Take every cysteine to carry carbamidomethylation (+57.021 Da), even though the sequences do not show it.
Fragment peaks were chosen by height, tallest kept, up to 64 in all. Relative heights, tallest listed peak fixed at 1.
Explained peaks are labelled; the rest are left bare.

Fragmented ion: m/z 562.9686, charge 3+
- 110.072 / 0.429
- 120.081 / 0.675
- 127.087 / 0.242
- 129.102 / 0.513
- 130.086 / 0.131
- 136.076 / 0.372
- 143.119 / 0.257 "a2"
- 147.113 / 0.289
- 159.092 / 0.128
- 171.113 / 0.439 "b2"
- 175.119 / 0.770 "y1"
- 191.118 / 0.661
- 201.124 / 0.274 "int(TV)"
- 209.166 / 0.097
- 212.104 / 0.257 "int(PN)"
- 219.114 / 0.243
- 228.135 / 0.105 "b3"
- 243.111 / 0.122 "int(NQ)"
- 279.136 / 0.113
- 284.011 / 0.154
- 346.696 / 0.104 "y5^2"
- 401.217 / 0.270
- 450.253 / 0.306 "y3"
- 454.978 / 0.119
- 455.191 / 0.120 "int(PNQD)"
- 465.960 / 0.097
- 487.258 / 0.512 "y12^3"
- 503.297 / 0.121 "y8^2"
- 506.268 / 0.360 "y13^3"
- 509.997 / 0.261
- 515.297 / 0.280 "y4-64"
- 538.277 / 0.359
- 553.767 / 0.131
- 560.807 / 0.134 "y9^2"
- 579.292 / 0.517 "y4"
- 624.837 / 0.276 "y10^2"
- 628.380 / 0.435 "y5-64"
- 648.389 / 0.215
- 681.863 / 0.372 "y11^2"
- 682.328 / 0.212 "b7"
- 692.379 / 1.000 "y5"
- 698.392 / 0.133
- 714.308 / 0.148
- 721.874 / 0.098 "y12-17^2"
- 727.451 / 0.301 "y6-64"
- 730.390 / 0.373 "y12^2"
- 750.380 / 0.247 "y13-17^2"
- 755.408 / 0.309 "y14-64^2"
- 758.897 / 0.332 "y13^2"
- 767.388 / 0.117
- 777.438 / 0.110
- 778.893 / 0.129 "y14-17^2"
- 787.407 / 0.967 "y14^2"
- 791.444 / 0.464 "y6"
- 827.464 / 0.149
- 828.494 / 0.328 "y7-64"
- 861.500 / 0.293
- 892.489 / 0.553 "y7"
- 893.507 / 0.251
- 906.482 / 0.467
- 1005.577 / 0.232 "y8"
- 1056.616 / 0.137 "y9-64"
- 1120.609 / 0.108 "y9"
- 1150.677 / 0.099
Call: LGGPNQDLTVLEM[Oxidation]KR [secure, 99%]
Calculated mass: 1685.8771 Da | Precursor error: +4.1 ppm | Source protein: Protein OS-9 (OS9, Q13438) | Residues whose order the peaks leave open: M13-K14

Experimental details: The biological source of the sample is Homo sapiens. The digesting enzyme was trypsin. For these spectra the fragmentation method was HCD.